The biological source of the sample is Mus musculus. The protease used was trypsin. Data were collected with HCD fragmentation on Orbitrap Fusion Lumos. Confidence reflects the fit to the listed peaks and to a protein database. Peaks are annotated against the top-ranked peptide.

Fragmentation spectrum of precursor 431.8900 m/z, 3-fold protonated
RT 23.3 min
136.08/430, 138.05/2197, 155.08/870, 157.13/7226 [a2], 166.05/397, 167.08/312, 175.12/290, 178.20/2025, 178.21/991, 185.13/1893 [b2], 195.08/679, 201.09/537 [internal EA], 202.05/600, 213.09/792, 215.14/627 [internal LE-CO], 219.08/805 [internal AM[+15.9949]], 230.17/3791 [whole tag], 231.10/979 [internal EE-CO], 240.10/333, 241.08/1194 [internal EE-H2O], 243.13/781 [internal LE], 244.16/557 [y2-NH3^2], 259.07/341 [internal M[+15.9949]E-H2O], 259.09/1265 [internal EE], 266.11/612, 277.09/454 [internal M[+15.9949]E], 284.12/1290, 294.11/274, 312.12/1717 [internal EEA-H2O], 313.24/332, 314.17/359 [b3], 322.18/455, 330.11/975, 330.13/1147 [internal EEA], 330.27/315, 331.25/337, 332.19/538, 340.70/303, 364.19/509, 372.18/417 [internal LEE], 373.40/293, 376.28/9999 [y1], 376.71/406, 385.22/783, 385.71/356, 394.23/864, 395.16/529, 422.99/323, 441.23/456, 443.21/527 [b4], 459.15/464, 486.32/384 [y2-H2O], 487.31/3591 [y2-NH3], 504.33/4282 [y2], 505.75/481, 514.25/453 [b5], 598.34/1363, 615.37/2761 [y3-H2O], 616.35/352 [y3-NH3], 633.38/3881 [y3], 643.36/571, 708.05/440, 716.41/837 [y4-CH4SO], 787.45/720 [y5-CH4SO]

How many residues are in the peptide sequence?
A total of 9 residues.

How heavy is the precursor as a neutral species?
Mass (neutral) 1292.648 Da, computed as (m/z − 1.00728) × 3.

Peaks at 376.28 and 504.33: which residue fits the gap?
The step is 128.05; glutamine (Q) has residue mass 128.06 and matches it.

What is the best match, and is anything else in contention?
ALEEAM[+15.9949]EQK[+229.1629]
Reliability: almost certain, 99%
Not ruled out: none found